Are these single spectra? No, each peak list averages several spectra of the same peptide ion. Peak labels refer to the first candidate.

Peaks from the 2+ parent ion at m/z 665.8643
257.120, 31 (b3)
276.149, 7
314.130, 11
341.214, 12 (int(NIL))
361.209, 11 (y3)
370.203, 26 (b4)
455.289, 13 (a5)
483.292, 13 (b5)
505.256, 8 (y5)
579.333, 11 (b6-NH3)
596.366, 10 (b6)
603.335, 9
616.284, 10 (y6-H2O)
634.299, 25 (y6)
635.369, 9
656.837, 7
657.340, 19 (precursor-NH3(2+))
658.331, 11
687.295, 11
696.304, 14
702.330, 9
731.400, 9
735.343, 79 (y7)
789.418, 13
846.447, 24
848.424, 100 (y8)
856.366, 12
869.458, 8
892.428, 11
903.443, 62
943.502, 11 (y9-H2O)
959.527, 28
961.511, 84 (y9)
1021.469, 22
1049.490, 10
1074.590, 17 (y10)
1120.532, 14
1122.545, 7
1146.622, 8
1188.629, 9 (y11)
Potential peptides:
* AANILLTESGDVK, probability 99%
Modifications: none
Theoretical neutral mass: 1329.7140 Da
Matched intensity: 61%
Order not fixed by the main ion series: S9-G10, D11-K13

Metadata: Species sampled: Zea mays. Spectra were acquired by CID fragmentation.